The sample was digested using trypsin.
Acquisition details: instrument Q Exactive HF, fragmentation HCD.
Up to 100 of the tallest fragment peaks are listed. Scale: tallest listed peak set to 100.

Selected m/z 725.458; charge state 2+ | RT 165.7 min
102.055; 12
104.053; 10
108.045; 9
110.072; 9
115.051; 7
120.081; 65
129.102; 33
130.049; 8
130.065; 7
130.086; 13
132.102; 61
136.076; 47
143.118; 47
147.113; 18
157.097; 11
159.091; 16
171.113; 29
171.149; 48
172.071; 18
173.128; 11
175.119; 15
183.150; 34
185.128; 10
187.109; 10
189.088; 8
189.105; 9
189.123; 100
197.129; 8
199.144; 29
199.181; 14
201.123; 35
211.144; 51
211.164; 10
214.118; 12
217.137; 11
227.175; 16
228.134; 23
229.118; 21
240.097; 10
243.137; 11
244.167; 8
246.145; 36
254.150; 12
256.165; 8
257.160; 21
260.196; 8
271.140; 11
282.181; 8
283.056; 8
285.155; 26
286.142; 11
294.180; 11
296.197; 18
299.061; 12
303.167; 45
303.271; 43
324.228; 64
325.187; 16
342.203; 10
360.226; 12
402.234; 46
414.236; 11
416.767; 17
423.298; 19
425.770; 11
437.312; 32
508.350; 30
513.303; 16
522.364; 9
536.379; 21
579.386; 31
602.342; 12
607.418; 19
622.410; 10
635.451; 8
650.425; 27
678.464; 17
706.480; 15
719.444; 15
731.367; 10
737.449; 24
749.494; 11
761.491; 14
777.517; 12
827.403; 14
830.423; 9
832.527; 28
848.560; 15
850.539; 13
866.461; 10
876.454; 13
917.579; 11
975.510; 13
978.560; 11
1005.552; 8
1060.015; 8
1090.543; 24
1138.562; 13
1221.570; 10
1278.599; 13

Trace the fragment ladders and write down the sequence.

With a charge of 2+, the precursor at m/z 725.458 amounts to 1448.901 Da as a neutral molecule.

y ladder, starting at 19.018 for water plus a proton, read from the C-terminus:
y1 132.102: +113.084 = L/I
y2 189.123: +57.021 = G
y3 246.145: +57.022 = G
y4 303.167: +57.022 = G
y5 402.234: +99.067 = V
What is left from the last y ion to MH+: 1047.67 = unidentified residues

With a proton (1.007) as the starting point, the b ladder from the N-terminus reads:
b2 199.144: +198.137 = tentatively V + V
b3 296.197: +97.053 = P
b5 522.364: +226.167 = tentatively L/I + L/I
b6 635.451: +113.087 = L/I
b7 706.480: +71.029 = A
b8 777.517: +71.037 = A
b9 848.560: +71.043 = A

Given the precursor mass, the b ion at 848.560 and the y ion at 402.234 break bonds that are 200.12 apart: possibly L/I + S, or T + V (order not shown)

These singly charged ions give only part of the sequence: [gap 198.137]P[gap 226.167]LAAA[gap 200.12]VGGGL. L stands for leucine or isoleucine, which have the same mass.

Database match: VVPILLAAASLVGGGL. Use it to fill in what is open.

198.137 = VV (calculated 198.137)
226.167 = IL (calculated 226.168)
200.12 = SL (calculated 200.116)
The whole peptide comes to 1448.897 Da, against 1448.901 measured.

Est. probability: 99%
Ion assignments:
132.102 y(1)
171.113 y(2)-H2O
171.149 a(2)
172.071 int(GGG)
189.123 y(2)
199.144 b(2)
214.118 int(AAA)
228.134 y(3)-H2O
246.145 y(3)
256.165 int(LAA)
271.140 int(VGGG)
285.155 y(4)-H2O
296.197 b(3)
303.167 y(4)
324.228 int(PIL)
402.234 y(5)
423.298 int(VPIL)
437.312 int(PILL)
508.350 int(PILLA)
522.364 b(5)
579.386 int(PILLAA)
635.451 b(6)
706.480 b(7)
777.517 b(8)
848.560 b(9)
917.579 b(10)-H2O